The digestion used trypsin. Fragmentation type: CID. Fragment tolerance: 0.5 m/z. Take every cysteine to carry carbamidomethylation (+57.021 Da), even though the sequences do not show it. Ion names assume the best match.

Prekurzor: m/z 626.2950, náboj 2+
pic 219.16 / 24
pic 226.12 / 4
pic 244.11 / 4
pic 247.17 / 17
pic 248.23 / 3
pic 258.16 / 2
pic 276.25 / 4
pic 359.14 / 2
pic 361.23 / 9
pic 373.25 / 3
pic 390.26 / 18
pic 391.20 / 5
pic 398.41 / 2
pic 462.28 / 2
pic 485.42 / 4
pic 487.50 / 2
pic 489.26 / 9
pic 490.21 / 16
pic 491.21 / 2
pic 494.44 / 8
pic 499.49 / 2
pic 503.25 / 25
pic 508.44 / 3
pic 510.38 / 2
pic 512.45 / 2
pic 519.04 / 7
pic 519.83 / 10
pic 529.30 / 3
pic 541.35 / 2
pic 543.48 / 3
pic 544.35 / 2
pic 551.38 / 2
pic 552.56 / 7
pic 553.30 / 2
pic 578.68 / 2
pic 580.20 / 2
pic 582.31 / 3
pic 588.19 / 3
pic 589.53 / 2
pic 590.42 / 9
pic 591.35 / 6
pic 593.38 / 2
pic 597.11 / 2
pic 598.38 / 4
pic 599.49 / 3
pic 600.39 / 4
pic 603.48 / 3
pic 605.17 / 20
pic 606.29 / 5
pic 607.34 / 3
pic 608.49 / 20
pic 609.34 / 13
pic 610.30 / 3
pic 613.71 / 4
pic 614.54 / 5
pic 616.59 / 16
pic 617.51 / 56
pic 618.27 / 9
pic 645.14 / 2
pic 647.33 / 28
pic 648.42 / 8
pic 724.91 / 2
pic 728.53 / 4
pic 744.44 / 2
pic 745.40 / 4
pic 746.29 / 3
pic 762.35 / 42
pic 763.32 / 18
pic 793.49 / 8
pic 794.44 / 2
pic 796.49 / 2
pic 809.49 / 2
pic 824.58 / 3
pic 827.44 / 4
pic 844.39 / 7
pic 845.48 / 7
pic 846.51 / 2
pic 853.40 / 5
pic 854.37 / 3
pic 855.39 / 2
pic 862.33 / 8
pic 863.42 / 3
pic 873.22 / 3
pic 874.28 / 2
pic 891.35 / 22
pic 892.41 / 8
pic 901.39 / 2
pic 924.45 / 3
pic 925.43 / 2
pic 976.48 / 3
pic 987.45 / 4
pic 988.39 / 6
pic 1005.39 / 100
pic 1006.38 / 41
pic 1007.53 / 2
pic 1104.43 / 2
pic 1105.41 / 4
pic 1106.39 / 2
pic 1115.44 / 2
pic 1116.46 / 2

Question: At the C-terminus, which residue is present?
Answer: Lysine, K.

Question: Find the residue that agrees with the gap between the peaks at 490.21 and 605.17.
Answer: The gap is 114.96, which matches aspartate (D), residue mass 115.03.

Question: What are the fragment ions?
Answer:
mz,ion
276.25,y2
390.26,y3
489.26,y4
590.42,y5
647.33,y6
762.35,y7
891.35,y8
1005.39,y9
503.25,y9++
1104.43,y10
247.17,b2
361.23,b3
490.21,b4
605.17,b5
862.33,b8
976.48,b9
1105.41,b10
258.16,y2-H2O
744.44,y7-H2O
987.45,y9-H2O
988.39,y9-NH3
588.19,b5-NH3
844.39,b8-H2O
219.16,a2
462.28,a4
617.51,parent-H2O++
391.20,y3 isotope
491.21,b4 isotope
606.29,b5 isotope
648.42,y6 isotope
863.42,b8 isotope
892.41,y8 isotope
1006.38,y9 isotope
1106.39,b10 isotope

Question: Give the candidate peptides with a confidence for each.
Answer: FVNEDGTVNEK
Posterior probability: 99%
Other contenders: n/a

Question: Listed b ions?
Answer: b2, b3, b4, b5, b8, b9 and b10.

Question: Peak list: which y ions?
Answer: y2, y3, y4, y5, y6, y7, y8, y9 and y10.

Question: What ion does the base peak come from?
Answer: The ion y9 gives the peak at m/z 1005.39; it corresponds to the last 9 residues (NEDGTVNEK), charge 1+.